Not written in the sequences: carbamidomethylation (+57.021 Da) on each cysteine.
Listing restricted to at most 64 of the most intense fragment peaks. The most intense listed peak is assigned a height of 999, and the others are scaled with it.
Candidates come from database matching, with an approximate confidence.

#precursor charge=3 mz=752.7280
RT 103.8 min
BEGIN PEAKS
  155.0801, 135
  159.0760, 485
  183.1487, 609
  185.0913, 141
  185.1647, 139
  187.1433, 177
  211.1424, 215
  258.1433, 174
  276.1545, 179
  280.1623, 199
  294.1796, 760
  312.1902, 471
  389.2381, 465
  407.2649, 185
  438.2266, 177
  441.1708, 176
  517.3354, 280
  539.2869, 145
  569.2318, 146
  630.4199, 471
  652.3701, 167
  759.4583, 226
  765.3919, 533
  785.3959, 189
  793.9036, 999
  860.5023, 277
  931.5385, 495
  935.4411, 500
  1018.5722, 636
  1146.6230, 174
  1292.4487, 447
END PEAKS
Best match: TGSPLTIGPGNDQSATEIKIEK - 99%
Molecular formula: C96H162N26O36; Share of listed intensity explained: 81%; Bonds covered: 12 of 21; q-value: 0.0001; Neutral mass: 2255.162 Da
Annotation: GP internal = 155.08 | b2 = 159.08 | PL-CO internal = 183.15 | SP internal = 185.09 | PL internal = 211.14 | y2-H2O = 258.14 | y2 = 276.15 | PLT-H2O internal = 294.18 | PLT internal = 312.19 | y3 = 389.24 | b5-H2O = 438.23 | y4 = 517.34 | b6-H2O = 539.29 | y5 = 630.42 | b7-H2O = 652.37 | y6 = 759.46 | y14^2+ = 765.39 | y15-NH3^2+ = 785.40 | y15^2+ = 793.90 | y7 = 860.50 | y8 = 931.54 | y9 = 1018.57 | y10 = 1146.62

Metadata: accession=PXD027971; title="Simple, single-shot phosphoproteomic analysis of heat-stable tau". Organisms in this study: Macaca mulatta and Rattus norvegicus. Conditions of this sample: material: dorsolateral prefrontal cortex; time: 7 years of age; age group: young; extract: heat-stable fraction, total lysate (unenriched). The digestion used trypsin. Instrument for these spectra: Q Exactive.